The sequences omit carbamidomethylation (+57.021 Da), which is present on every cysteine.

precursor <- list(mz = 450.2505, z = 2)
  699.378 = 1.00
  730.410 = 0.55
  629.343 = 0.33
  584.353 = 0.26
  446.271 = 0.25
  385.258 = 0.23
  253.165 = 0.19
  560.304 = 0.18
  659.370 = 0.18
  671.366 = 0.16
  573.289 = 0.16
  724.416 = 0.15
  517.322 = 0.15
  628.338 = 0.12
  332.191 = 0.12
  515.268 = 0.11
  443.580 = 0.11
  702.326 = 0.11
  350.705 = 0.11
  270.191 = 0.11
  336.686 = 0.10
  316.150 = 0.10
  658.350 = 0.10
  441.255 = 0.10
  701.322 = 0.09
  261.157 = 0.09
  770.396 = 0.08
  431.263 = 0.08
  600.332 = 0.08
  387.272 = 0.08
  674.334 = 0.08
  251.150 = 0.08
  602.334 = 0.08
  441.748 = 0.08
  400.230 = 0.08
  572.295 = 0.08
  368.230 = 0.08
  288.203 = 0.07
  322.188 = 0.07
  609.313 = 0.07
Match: SIDAQPIR
Match confidence: almost certain
Mods: none
Molecular formula: C38H66N12O13
Error: -0.9 ppm
Explained intensity: 30%
Backbone bonds with an ion: 4 of 7
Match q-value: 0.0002
Measured neutral mass: 898.486 Da
Assignments:
  288.203 y2+
  385.258 y3+
  584.353 y5+
  699.378 y6+
  316.150 b3+
  270.191 y2-H2O+
  368.230 y3-NH3+
Likely interfering peptide: AVAVEVAGGK/2 at m/z 450.76, with y3+ 261.157, y4+ 332.191, y5+ 431.263, y6+ 560.304, y7+ 659.370, y8+ 730.410

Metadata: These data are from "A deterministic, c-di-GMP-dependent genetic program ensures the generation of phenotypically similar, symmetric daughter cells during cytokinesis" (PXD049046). Biological source: Myxococcus xanthus. Digestion of the proteins employed trypsin. Peptides were fragmented with HCD and the spectra were recorded on Orbitrap Exploris 480.